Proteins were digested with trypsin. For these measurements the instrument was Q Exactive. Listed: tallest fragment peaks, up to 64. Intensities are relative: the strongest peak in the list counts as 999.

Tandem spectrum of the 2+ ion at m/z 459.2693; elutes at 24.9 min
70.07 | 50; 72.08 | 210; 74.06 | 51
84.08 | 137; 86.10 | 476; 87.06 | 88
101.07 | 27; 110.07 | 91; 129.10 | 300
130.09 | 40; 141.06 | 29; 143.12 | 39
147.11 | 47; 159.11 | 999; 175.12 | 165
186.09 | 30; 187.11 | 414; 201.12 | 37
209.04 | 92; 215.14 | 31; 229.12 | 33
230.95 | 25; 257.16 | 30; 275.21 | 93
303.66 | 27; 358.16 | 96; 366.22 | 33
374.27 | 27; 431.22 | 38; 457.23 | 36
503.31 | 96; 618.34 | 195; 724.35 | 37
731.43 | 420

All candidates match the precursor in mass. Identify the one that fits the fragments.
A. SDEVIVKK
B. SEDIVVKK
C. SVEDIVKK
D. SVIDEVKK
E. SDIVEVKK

Candidate D. Per candidate, the matched b and y ions number 3 for A, 3 for B, 6 for C, 8 for D and 4 for E.

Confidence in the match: very high
Peak annotations: 147.11 -> y1 | 275.21 -> y2 | 374.27 -> y3 | 503.31 -> y4 | 618.34 -> y5 | 731.43 -> y6 | 366.22 -> y6²⁺ | 187.11 -> b2 | 129.10 -> y1-H2O | 130.09 -> y1-NH3 | 159.11 -> a2 | 201.12 -> int ID-CO | 229.12 -> int ID | 358.16 -> int IDE | 457.23 -> int VIDE | 72.08 -> immonium V | 84.08 -> immonium K-NH3 | 86.10 -> immonium L/I